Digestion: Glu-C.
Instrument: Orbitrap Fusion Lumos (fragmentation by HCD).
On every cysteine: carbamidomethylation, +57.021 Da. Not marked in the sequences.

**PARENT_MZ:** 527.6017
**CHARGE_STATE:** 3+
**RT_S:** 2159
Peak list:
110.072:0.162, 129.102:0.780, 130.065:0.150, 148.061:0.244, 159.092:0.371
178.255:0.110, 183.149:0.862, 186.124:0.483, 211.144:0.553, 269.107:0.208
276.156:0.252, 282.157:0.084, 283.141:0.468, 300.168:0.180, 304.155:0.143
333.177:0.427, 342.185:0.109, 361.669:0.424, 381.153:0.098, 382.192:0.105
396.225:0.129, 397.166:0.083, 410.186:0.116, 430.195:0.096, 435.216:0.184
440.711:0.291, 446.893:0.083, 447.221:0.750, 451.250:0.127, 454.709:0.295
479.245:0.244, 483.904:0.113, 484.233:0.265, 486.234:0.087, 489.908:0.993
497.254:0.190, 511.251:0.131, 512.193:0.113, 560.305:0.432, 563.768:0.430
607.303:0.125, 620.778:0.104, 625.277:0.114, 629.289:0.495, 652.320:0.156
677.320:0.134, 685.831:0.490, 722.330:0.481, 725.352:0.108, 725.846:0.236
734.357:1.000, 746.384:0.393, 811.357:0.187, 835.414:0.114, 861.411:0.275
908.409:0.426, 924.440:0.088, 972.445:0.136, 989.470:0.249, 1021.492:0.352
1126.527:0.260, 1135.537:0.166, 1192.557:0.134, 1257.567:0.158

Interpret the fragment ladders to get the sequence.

With a charge of 3+, the precursor at m/z 527.6017 amounts to 1579.783 Da as a neutral molecule.

y ions, from the C-terminus, starting at water plus a proton (19.018):
y1 148.061: +129.043 = E
y2 276.156: +128.095 = K
y3 333.177: +57.021 = G
y4 447.221: +114.044 = N
y5 560.305: +113.084 = L/I
y6 746.384: +186.079 = W
y7 861.411: +115.027 = D
y8 989.470: +128.059 = Q
y9 1126.527: +137.057 = H
y10 1257.567: +131.040 = M
Spacing between the final y ion and MH+: 323.22 = a gap, left open

b series | from N-terminus | start H+ (1.007):
b2 211.144: +210.137 = a gap that may be L/I + P (this step gives no order)
b? 835.414: +624.270 = a gap, left open
b? 1021.492: +186.078 = W

The complement of y 1257.567 lies 113.09 from b 211.144: L/I

These steps get as far as [210.137]LMHQDWLNGKE, leaving the gaps open. L stands for leucine or isoleucine, which have the same mass.

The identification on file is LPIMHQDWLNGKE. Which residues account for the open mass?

The gap of 210.137 is LP, calculated 210.137.
The whole peptide comes to 1579.782 Da, against 1579.783 measured.

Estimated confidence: firm, 99%
Assigned peaks: y12(2+) = 734.357; y12(3+) = 489.908; a2 = 183.149; y4 = 447.221; b2 = 211.144; y10(2+) = 629.289; y11(2+) = 685.831; internal GK = 186.124; internal PIMHQD = 722.330; y5 = 560.305; y9(2+) = 563.768; y3 = 333.177; y6 = 746.384; immonium W = 159.092; b8 = 1021.492; y7 = 861.411; y9 = 1126.527; y2 = 276.156; y8 = 989.470; internal PIMH = 479.245; y1 = 148.061; y12-NH3(2+) = 725.846; internal MH = 269.107; internal NGK = 300.168; immonium H = 110.072; y10 = 1257.567; y8-NH3 = 972.445; y11-NH3(2+) = 677.320; b8(2+) = 511.251; internal PIMHQ = 607.303; b7 = 835.414; internal MHQD = 512.193; internal PIM = 342.185; y12-H2O(2+) = 725.352; internal IMH = 382.192; y10-NH3(2+) = 620.778; internal HQD = 381.153; y4-NH3 = 430.195; y8-H2O(2+) = 486.234; internal MHQ = 397.166